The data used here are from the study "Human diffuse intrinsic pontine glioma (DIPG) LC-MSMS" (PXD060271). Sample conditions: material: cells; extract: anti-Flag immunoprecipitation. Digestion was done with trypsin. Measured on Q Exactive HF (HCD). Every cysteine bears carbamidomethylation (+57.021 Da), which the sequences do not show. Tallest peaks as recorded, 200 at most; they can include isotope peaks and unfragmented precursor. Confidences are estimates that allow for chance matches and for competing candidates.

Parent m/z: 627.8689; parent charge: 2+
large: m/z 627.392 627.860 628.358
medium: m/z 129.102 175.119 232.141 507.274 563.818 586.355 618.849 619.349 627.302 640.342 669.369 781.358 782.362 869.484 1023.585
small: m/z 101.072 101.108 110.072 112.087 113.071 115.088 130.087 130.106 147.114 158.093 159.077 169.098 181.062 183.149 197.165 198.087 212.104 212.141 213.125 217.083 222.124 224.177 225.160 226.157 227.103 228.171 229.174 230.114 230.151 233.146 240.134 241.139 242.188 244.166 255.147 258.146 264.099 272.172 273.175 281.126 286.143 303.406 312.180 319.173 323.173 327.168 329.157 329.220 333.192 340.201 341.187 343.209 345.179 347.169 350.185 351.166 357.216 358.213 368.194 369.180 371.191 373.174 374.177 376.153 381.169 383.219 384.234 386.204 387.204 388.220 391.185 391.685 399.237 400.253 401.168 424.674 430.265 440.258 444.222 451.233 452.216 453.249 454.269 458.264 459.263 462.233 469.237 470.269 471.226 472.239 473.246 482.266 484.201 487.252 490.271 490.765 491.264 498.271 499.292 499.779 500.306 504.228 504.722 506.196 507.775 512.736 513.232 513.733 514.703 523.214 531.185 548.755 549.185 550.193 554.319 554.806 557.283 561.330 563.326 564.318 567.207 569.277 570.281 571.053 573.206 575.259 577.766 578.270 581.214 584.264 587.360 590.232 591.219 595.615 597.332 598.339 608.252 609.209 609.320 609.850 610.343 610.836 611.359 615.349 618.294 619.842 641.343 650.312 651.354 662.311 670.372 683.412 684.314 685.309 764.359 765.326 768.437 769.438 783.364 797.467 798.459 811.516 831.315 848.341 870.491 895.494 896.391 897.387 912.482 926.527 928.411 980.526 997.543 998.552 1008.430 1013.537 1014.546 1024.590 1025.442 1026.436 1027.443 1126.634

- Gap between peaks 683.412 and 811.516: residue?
  It works out to 128.104, which fits lysine (K) (residue mass 128.095).

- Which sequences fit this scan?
  KLSEKPKPN[+0.9840]GR (probable, 90%)

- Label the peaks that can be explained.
  y1 at 175.119 | y2 at 232.141 | y3 at 347.169 | y4 at 444.222 | y6 at 669.369 | y7 at 797.467 | y7++ at 399.237 | y9 at 1013.537 | y9++ at 507.274 | y10 at 1126.634 | y10++ at 563.818 | b2 at 242.188 | b3 at 329.220 | b4 at 458.264 | b5 at 586.355 | b6 at 683.412 | b7 at 811.516 | b9 at 1023.585 | y1-NH3 at 158.093 | y3-H2O at 329.157 | y9-H2O++ at 498.271 | y10-H2O++ at 554.806 | b2-H2O at 224.177 | b2-NH3 at 225.160 | b4-H2O at 440.258 | a1 at 101.108 | a4 at 430.265 | parent-H2O++ at 618.849 | parent++ at 627.860 | int SEK-H2O at 327.168 | int KPN[+0.9840] at 341.187 | int SEK at 345.179 | R-NH3 immonium at 112.087 | y2 iso1 at 233.146 | b4 iso1 at 459.263 | y9++ iso1 at 507.775 | y10++ iso1 at 564.318 | b5 iso1 at 587.360 | parent-H2O++ iso1 at 619.349 | parent++ iso1 at 628.358 | y6 iso1 at 670.372 | y9 iso1 at 1014.546 | b9 iso1 at 1024.590

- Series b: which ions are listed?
  b2, b3, b4, b5, b6, b7 and b9.

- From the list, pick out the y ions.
  y1, y2, y3, y4, y6, y7, y9 and y10.